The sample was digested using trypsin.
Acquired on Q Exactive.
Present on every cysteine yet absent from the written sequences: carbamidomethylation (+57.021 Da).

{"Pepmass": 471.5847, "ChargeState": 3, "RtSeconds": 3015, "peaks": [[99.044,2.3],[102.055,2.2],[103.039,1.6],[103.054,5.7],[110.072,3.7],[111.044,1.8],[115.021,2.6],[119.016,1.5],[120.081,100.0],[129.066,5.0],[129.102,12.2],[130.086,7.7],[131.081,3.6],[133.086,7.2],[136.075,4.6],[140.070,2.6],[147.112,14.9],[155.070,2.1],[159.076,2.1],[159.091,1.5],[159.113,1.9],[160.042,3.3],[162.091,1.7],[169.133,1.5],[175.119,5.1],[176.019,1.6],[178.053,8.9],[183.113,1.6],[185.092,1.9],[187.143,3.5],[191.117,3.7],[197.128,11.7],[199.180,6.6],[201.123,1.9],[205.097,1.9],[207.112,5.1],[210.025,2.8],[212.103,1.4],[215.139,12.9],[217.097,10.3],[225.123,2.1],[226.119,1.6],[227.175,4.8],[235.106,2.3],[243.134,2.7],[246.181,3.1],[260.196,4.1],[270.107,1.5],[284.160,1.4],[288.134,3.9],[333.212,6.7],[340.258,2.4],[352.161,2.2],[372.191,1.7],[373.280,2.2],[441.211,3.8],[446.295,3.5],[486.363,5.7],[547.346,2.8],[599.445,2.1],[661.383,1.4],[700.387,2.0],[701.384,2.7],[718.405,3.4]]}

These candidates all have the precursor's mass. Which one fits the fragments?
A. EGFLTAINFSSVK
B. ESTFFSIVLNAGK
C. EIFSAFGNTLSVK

Answer C: EIFSAFGNTLSVK. Number of matched b and y ions: 4 for A, 1 for B and 8 for C.

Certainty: 99%
Matched peaks:
a1	102.055
immonium F	120.081
y1-H2O	129.102
y1-NH3	130.086
SA-CO internal	131.081
y1	147.112
SA internal	159.076
LS-H2O internal	183.113
LS internal	201.123
FG internal	205.097
FS-CO internal	207.112
a2	215.139
FS-H2O internal	217.097
b2-H2O	225.123
FS internal	235.106
b2	243.134
y2	246.181
y3	333.212
b3-H2O	372.191
y4	446.295
y5	547.346
y6	661.383
y7-H2O	700.387
y7-NH3	701.384
y7	718.405